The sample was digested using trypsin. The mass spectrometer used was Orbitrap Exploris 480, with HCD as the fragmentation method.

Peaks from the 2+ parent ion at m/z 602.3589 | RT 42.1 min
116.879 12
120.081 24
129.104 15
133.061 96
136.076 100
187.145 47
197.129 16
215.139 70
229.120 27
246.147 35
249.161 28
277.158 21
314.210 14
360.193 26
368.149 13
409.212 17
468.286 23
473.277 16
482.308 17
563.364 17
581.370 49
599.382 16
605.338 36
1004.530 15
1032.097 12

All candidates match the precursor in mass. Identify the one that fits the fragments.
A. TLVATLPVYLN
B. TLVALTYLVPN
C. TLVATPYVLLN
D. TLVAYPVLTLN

Final answer: A, TLVATLPVYLN. Ion matches (b and y): 7 for A, 5 for B, 4 for C and 4 for D.

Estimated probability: 0.99
Peak identities: 133.06 y1; 136.08 Y immonium; 187.15 a2; 197.13 b2-H2O; 215.14 b2; 229.12 y2-NH3; 246.15 y2; 249.16 int YL-CO; 277.16 int YL; 314.21 b3; 360.19 int PVY; 409.21 y3; 468.29 b5-H2O; 473.28 int LPVY; 581.37 b6-H2O; 599.38 b6; 605.34 y5